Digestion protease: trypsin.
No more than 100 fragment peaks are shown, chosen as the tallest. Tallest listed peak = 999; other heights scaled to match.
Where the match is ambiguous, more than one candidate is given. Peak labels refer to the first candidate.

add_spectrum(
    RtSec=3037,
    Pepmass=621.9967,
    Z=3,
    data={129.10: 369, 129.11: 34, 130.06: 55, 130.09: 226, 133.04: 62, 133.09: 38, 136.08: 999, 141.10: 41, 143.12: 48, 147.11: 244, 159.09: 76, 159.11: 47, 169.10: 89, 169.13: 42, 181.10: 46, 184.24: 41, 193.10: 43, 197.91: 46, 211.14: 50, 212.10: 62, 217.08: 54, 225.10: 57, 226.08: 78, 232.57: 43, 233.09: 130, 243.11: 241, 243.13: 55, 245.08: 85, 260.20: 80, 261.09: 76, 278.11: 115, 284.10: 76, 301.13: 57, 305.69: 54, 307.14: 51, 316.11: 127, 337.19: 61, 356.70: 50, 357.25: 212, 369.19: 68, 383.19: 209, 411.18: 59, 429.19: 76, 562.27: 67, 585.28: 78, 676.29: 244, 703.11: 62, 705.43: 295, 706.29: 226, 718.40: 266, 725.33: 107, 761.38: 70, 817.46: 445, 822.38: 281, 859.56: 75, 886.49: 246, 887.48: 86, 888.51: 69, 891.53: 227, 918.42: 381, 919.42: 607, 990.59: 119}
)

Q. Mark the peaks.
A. 147.11 is y1 | 260.20 is y2 | 357.25 is y3 | 705.43 is y6 | 891.53 is y8 | 990.59 is y9 | 278.11 is b2 | 706.29 is b5 | 129.10 is y1-H2O | 130.09 is y1-NH3 | 261.09 is b2-NH3 | 429.19 is internal NQW | 136.08 is Y immonium | 159.09 is W immonium

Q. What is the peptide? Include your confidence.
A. YNQWNPAVSVGYKPIK, 99%

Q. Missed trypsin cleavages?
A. None were missed.

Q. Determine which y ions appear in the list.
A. y1, y2, y3, y6, y8 and y9.

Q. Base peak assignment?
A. The signal at m/z 136.08 is annotated Y immonium: the immonium ion of tyrosine.